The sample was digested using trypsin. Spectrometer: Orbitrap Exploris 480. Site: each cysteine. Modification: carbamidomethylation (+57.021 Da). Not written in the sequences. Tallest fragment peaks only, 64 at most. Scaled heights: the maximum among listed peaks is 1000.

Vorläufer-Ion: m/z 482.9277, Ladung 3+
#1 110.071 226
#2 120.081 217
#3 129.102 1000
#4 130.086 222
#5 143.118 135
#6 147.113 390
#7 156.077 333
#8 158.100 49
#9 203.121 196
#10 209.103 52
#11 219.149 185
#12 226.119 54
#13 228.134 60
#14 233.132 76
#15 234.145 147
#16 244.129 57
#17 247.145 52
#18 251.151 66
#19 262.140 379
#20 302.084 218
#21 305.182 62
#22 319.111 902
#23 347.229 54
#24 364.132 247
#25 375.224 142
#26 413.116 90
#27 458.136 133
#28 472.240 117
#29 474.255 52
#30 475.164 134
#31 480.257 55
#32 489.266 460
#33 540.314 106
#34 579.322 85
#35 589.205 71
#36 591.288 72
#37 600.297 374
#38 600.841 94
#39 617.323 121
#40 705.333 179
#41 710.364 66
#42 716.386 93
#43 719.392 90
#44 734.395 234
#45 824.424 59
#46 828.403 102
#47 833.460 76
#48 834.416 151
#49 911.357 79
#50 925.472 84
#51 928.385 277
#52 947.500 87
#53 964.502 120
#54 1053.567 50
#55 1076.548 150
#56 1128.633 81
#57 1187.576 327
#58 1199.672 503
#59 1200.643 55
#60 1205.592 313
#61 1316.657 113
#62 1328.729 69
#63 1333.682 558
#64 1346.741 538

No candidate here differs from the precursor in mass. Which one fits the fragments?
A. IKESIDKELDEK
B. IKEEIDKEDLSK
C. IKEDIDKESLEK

Candidate B, IKEEIDKEDLSK. Matched b and y fragment ions: 4 for A, 11 for B and 4 for C.

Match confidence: very high, 99%
Peaks accounted for:
mz,ion
129.102,y1-H2O
1333.682,y11
147.113,y1
1187.576,y10-H2O
1205.592,y10
130.086,y1-NH3
834.416,y7
1076.548,y9
234.145,y2
1316.657,y11-NH3
719.392,y6
947.500,y8
591.288,y5
710.364,b6-H2O
347.229,y3
474.255,y8++